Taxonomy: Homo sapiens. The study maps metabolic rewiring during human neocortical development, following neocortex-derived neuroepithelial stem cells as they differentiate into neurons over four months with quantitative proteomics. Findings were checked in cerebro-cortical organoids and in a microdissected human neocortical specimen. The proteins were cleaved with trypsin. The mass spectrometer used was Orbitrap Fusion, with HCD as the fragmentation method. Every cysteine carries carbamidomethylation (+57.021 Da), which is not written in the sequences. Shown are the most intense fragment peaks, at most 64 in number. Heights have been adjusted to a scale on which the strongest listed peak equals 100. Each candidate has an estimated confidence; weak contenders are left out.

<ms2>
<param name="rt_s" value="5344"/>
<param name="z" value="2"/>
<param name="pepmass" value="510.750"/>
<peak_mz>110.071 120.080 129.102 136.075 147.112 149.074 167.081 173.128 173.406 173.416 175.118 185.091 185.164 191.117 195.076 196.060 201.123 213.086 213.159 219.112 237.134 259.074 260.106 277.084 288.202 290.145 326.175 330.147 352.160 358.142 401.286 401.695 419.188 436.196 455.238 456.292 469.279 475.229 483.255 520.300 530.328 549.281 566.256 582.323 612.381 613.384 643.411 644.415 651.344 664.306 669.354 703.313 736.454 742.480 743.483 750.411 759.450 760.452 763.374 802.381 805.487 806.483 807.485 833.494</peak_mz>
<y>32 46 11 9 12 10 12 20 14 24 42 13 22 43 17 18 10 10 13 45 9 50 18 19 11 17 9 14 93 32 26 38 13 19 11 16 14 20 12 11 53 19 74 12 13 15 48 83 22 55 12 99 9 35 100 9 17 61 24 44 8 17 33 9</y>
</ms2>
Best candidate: AFVHFEDR
Chance of being right: 0.99
Molecular formula: C47H65N13O13; Backbone bonds with an ion: 7 of 7; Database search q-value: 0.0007; From protein: Heterogeneous nuclear ribonucleoprotein R (HNRNPR, O43390); Position in protein: 377-384; Organism: Homo sapiens; Observed mass: 1019.485 Da; Residues whose order the peaks leave open: none
Interpreted peaks:
ion	m/z
y5	703.313
y5 2+	352.160
y4	566.256
immonium F	120.080
b2	219.112
y6	802.381
a2	191.117
y1	175.118
y6 2+	401.695
immonium H	110.071
y7 2+	475.229
y2	290.145
y3	419.188
b4	455.238